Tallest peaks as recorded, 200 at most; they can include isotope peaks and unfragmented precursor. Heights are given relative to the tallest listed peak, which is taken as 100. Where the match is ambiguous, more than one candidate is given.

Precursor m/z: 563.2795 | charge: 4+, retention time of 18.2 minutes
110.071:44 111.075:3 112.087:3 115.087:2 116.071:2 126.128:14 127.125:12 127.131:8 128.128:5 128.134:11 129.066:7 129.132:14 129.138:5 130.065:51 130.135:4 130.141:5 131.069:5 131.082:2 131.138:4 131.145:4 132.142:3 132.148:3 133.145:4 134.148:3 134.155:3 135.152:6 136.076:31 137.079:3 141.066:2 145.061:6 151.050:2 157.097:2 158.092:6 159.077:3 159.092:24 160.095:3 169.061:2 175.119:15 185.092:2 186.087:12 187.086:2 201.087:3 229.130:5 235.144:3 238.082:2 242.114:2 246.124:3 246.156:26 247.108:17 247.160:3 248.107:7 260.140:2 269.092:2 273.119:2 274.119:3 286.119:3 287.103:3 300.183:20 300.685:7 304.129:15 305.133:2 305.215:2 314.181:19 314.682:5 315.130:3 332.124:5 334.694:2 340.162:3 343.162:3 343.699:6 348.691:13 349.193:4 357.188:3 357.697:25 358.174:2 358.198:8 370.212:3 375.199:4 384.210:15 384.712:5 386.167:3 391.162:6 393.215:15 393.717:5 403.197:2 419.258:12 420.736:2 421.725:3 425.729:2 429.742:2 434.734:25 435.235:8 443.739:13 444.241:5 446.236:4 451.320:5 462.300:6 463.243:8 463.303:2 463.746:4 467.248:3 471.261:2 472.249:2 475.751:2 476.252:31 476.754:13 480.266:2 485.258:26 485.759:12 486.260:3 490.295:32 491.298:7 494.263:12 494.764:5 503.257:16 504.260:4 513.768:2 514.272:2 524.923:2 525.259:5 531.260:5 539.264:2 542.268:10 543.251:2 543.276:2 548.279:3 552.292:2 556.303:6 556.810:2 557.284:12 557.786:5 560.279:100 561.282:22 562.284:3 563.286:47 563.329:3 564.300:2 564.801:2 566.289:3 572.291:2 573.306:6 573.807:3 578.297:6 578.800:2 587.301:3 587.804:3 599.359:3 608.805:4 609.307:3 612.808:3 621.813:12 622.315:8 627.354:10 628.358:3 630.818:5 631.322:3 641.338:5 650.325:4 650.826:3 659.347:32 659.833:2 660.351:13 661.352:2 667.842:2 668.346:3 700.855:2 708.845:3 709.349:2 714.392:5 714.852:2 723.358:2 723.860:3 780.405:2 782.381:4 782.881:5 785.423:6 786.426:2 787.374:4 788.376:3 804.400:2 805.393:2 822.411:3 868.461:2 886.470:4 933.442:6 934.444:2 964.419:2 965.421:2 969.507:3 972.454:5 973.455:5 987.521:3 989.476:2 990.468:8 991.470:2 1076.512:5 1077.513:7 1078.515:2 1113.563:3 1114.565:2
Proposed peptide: [TMTpro]-NAHSATTWSGQ[Ammonia-loss]YVGGAEAR, 40%
Peak labels: 110.071 -> imm(H), 111.075 -> imm(H) M+1, 112.087 -> imm(R-NH3), 126.128 -> tag reporter, 127.125 -> tag reporter, 127.131 -> tag reporter, 128.128 -> tag reporter, 128.134 -> tag reporter, 129.066 -> internal GA, 129.132 -> tag reporter, 129.138 -> tag reporter, 130.135 -> tag reporter, 130.141 -> tag reporter, 131.082 -> internal SA-CO, 131.138 -> tag reporter, 131.145 -> tag reporter, 132.142 -> tag reporter, 132.148 -> tag reporter, 133.145 -> tag reporter, 134.148 -> tag reporter, 134.155 -> tag reporter, 135.152 -> tag reporter, 136.076 -> imm(Y), 137.079 -> imm(Y) M+1, 141.066 -> internal GQ[Ammonia-loss]-CO, 145.061 -> internal SG, 157.097 -> internal VG, 158.092 -> y1-NH3, 159.077 -> internal SA, 159.092 -> imm(W), 160.095 -> imm(W) M+1, 169.061 -> internal GQ[Ammonia-loss], 175.119 -> y1, 186.087 -> internal GGA, 201.087 -> internal AE, 229.130 -> y2-NH3, 246.124 -> internal WS-CO, 246.156 -> y2, 247.160 -> y2 M+1, 274.119 -> internal WS, 305.215 -> intact tag, 314.181 -> b3 2+, 314.682 -> b3 2+ M+1, 315.130 -> internal GGAE, 332.124 -> internal GQ[Ammonia-loss]Y, 348.691 -> b4-H2O 2+, 349.193 -> b4-H2O 2+ M+1, 357.188 -> y3-H2O, 357.697 -> b4 2+, 358.174 -> y3-NH3, 358.198 -> b4 2+ M+1, 375.199 -> y3, 384.210 -> b5-H2O 2+, 384.712 -> b5-H2O 2+ M+1, 393.215 -> b5 2+, 393.717 -> b5 2+ M+1, 403.197 -> y8-NH3 2+, 419.258 -> b1, 434.734 -> b6-H2O 2+, 435.235 -> b6-H2O 2+ M+1, 443.739 -> b6 2+, 444.241 -> b6 2+ M+1, 446.236 -> y4, 462.300 -> a2, 463.303 -> a2 M+1, 485.258 -> b7-H2O 2+, 485.759 -> b7-H2O 2+ M+1, 486.260 -> b7-H2O 2+ M+2, 490.295 -> b2, 491.298 -> b2 M+1, 494.263 -> b7 2+, 494.764 -> b7 2+ M+1, 503.257 -> y5, 504.260 -> y5 M+1, 542.268 -> y6-H2O, 543.251 -> y6-NH3, 543.276 -> y6-H2O M+1, 560.279 -> y6, 561.282 -> y6 M+1, 562.284 -> y6 M+2, 578.297 -> b8-H2O 2+, 578.800 -> b8-H2O 2+ M+1, 587.301 -> b8 2+, 587.804 -> b8 2+ M+1, 599.359 -> a3, 621.813 -> b9-H2O 2+, 622.315 -> b9-H2O 2+ M+1, 627.354 -> b3, 628.358 -> b3 M+1, 630.818 -> b9 2+, 631.322 -> b9 2+ M+1, 641.338 -> y7-H2O, 650.325 -> b10-H2O 2+, 650.826 -> b10-H2O 2+ M+1, 659.347 -> y7, 660.351 -> y7 M+1, 661.352 -> y7 M+2, 714.392 -> b4, 714.852 -> b11 2+, 785.423 -> b5, 786.426 -> b5 M+1, 787.374 -> b12-H2O 2+, 804.400 -> y8-H2O, 822.411 -> y8, 868.461 -> b6-H2O, 886.470 -> b6, 933.442 -> y9, 934.444 -> y9 M+1, 969.507 -> b7-H2O, 972.454 -> y10-H2O, 973.455 -> y10-H2O M+1, 987.521 -> b7, 990.468 -> y10, 991.470 -> y10 M+1

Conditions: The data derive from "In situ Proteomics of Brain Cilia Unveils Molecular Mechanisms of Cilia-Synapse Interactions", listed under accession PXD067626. The sample under study is from Mus musculus. Experimental condition: extract: streptavidin-enriched biotinylated proteins; fraction: fraction 5. Cleaved with trypsin. Fragmentation mode: HCD.